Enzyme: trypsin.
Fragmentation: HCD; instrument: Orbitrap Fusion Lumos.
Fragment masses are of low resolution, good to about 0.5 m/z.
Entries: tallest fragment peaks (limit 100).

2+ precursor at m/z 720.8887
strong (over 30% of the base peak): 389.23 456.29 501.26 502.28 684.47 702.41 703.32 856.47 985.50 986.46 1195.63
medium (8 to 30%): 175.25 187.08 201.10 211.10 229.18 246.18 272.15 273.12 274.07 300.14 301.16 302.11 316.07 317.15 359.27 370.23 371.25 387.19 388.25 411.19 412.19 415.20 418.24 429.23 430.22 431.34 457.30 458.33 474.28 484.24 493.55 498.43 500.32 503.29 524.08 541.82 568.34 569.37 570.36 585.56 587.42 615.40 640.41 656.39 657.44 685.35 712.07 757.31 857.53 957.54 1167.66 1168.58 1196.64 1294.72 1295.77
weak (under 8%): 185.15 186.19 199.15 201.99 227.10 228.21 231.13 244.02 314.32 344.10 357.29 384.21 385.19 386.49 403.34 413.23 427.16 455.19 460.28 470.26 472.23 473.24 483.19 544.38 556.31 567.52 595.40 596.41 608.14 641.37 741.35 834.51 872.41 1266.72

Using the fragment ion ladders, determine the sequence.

At charge 2+, a precursor m/z of 720.8887 gives a neutral mass of 1439.763 Da.

With water plus a proton (19.018) as the starting point, the y ladder from the C-terminus reads:
y2 246.18: +227.16 = a gap that could be A + R, or K/Q + V, or L/I + N
y3 359.27: +113.09 = L/I
y4 456.29: +97.02 = P
y(n) 757.31: +301.02 = a gap that could be D + W
y(n) 872.41: +115.10 = D
From the final y ion to the whole peptide (MH+): 568.36 = a gap, left open

b ions in order from the N-terminus, measured from a proton (1.007):
b(n) 357.29: +356.28 = a gap, left open
b(n) 470.26: +112.97 = L/I
b(n) 569.37: +99.11 = V
b(n) 684.47: +115.10 = D
b(n) 741.35: +56.88 = G
b(n) 856.47: +115.12 = D
b(n) 985.50: +129.03 = E
b(n) 1195.63: +210.13 = a gap that could be L/I + P
b(n) 1294.72: +99.09 = V
(MH+ - H2O) less the final b ion: 128.04 = K/Q

Reading, N- to C-terminus: {356.28}LVDGDEPLV(K/Q) (unresolved stretches are given as masses). Each L may be isoleucine.

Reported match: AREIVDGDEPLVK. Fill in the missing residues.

356.28: ARE, 356.181 by calculation
Peptide mass: 1439.762 Da (calculated).

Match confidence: 0.99
Annotated peaks: 246.18 [y(2)], 359.27 [y(3)], 456.29 [y(4)], 757.31 [y(7)], 872.41 [y(8)], 357.29 [b(3)], 470.26 [b(4)], 569.37 [b(5)], 684.47 [b(6)], 741.35 [b(7)], 856.47 [b(8)], 985.50 [b(9)], 1195.63 [b(11)], 1294.72 [b(12)], 229.18 [y(2)-NH3], 567.52 [y(5)-H2O], 568.34 [y(5)-NH3], 211.10 [b(2)-NH3], 656.39 [a(6)], 957.54 [a(9)], 1167.66 [a(11)], 1266.72 [a(12)], 712.07 [precursor-H2O^2], 457.30 [y(4) 13C], 685.35 [b(6) 13C], 857.53 [b(8) 13C], 986.46 [b(9) 13C], 1295.77 [b(12) 13C]